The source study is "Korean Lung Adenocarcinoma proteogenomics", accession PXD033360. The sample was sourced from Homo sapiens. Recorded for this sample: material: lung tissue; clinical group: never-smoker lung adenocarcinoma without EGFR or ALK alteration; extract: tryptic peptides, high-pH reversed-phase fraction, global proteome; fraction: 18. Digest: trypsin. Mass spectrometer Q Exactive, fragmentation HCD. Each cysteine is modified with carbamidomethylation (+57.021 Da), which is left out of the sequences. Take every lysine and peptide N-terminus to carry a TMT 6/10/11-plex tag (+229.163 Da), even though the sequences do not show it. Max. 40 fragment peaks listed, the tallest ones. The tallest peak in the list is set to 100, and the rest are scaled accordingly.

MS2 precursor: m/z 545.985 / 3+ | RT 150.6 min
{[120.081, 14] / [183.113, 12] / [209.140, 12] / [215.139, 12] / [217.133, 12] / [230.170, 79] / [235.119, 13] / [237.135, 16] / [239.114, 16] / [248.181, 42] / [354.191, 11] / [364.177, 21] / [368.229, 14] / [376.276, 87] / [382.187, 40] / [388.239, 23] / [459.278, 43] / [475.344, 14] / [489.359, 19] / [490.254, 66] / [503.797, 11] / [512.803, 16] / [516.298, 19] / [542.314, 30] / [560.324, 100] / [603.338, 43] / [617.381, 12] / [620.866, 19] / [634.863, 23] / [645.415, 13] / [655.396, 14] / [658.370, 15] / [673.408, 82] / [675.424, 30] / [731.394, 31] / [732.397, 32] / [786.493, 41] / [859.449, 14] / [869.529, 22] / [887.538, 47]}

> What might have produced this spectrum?
SAATLITHPFHVI (firm, 99%)

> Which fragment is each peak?
560.32  b4
673.41  b5
230.17  tag ion
887.54  b7
459.28  b3
786.49  b6
382.19  internal HPF
542.31  b4-H2O
634.86  b10(2+)
388.24  b2
869.53  b7-H2O
512.80  b8(2+)
239.11  internal TH
237.14  internal HV
120.08  immonium F
368.23  y3
655.40  b5-H2O
235.12  internal HP
645.42  a5
215.14  internal TL
209.14  internal HV-CO
503.80  b8-H2O(2+)

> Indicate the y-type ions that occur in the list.
y3.

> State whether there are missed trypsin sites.
None were missed.

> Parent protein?
Mitochondrial carrier homolog 2 (MTCH2, Q9Y6C9), residues 132 to 144.

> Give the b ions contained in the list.
b2, b3, b4, b5, b6, b7, b8 and b10.